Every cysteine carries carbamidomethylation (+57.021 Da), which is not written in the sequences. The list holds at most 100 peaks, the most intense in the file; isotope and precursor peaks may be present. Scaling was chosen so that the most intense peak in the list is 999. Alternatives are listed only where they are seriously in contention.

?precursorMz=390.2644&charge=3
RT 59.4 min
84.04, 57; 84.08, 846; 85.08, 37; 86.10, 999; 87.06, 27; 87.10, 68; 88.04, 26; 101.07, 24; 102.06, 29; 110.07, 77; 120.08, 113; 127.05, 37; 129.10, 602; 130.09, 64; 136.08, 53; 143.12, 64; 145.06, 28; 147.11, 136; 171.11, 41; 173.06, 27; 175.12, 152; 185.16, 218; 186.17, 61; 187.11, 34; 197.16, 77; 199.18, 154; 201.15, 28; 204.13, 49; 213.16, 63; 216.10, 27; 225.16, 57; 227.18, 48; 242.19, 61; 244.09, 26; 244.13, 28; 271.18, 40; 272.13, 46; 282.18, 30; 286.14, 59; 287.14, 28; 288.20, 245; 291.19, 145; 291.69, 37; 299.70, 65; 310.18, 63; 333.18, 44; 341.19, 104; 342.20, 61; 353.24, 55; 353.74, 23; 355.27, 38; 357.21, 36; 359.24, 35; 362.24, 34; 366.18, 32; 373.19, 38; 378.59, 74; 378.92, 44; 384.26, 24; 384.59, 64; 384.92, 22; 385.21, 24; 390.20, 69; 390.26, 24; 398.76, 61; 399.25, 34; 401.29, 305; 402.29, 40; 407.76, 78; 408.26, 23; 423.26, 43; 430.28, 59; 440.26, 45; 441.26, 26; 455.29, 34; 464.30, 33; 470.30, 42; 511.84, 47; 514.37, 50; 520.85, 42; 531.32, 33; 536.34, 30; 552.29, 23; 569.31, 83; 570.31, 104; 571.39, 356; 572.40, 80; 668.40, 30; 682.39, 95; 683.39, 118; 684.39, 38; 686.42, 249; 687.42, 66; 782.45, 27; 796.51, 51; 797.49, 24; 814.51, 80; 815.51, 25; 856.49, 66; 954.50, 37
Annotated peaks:
175.12 y1
288.20 y2
401.29 y3
201.15 y3^2
514.37 y4
571.39 y5
686.42 y6
814.51 y7
407.76 y7^2
464.30 y8^2
520.85 y9^2
242.19 b2
355.27 b3
299.70 b5^2
271.18 y2-NH3
796.51 y7-H2O
797.49 y7-NH3
398.76 y7-H2O^2
399.25 y7-NH3^2
455.29 y8-H2O^2
511.84 y9-H2O^2
225.16 b2-NH3
291.19 b5-NH3^2
384.26 prec-H2O^3
384.59 prec-NH3^3
143.12 GL-CO internal
145.06 DG-CO internal
171.11 GL internal
173.06 DG internal
199.18 LI-CO internal
227.18 LI internal
244.13 KD internal
286.14 DGL internal
357.21 IKD internal
84.08 imm K-NH3
86.10 imm L/I
88.04 imm D
85.08 imm K-NH3 M+1
87.10 imm L/I M+1
291.69 b5-NH3^2 M+1
384.92 prec-NH3^3 M+1
402.29 y3 M+1
408.26 y7^2 M+1
572.40 y5 M+1
687.42 y6 M+1
815.51 y7 M+1
Candidate peptides:
1. KLIKDGLIIR, 0.99
Modified residues: none
Calculated monoisotopic mass: 1167.7703 Da
From protein: Large ribosomal subunit protein eL19 (RPL19, P84098)
Protein positions: 43-52
Taxon: Homo sapiens
Precursor neutral mass: 1167.771 Da
Residues the ladder does not order: none

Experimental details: Material from Homo sapiens was analysed. Sample details: material: anti-Flag immunoprecipitate from whole-cell lysate; extract: Flag affinity pull-down, SDS-PAGE gel bands. Cleavage enzyme: trypsin. Data were collected with HCD fragmentation on Q Exactive HF.